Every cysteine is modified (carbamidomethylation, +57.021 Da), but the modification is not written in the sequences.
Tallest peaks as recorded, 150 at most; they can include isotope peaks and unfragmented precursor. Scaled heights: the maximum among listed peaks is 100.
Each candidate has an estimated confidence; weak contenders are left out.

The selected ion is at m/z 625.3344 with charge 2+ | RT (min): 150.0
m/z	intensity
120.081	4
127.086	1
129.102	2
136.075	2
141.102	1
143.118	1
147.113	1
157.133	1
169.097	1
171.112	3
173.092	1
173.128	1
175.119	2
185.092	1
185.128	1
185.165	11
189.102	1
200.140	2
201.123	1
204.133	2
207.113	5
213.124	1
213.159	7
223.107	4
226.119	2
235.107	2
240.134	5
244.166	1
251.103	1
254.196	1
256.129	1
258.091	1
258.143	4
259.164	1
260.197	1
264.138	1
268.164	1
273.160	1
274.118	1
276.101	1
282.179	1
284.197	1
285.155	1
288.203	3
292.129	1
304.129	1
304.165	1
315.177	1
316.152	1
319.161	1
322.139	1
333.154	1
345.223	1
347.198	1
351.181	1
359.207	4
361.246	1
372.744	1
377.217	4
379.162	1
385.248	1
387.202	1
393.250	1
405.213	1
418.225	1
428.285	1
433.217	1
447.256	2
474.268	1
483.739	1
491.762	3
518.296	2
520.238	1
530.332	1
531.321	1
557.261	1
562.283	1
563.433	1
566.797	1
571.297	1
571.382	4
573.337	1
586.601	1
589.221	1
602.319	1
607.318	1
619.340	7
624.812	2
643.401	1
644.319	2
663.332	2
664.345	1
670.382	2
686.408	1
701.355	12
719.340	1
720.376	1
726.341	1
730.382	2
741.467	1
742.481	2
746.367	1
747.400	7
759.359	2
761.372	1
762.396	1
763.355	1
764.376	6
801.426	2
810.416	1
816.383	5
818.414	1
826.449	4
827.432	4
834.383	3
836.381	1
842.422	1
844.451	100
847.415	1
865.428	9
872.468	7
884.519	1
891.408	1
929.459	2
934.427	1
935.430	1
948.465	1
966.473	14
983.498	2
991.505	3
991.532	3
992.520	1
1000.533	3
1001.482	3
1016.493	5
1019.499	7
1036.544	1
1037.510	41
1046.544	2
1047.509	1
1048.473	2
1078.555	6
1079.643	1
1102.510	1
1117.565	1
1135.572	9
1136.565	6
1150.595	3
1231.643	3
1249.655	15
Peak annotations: 129.10 y1-H2O, 147.11 y1, 185.17 a2, 204.13 y2, 213.16 b2, 284.20 b3, 319.16 y3, 385.25 b4, 433.22 y8 2+, 447.26 y4, 483.74 y9 2+, 562.28 y5, 566.80 y11-H2O 2+, 663.33 y6, 670.38 b7-H2O, 746.37 y7-H2O, 764.38 y7, 847.42 y8-H2O, 865.43 y8, 948.47 y9-H2O, 966.47 y9, 1019.50 y10-H2O, 1037.51 y10, 1046.54 b10, 1150.60 y11, 1249.66 precursor
Sequences that fit:
- VIATTTTDKDGK | 99%
Mods: none
Molecular formula: C52H92N14O21
Calculated monoisotopic mass: 1248.6561 Da
Mass error: -1.5 ppm
Intensity explained: 30%
Order not shown by the fragments: none

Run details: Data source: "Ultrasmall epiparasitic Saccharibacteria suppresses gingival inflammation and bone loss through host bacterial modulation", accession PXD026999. Sample origin: Schaalia odontolytica. The study asks how association with the ultrasmall epibiont Saccharibacteria (TM7) changes its host bacterium Schaalia odontolytica XH001 and its ability to induce periodontal inflammation. Cell wall proteomes of XH001 cultures with and without the TM7 epibiont (5 biological replicates each) were compared by nanoLC-MS/MS. Experimental condition: material: cell wall; medium: brain heart infusion (BHI) broth; time: 24 h growth; extract: mutanolysin-released cell wall proteins. Cleaved with trypsin. The data come from Orbitrap Fusion.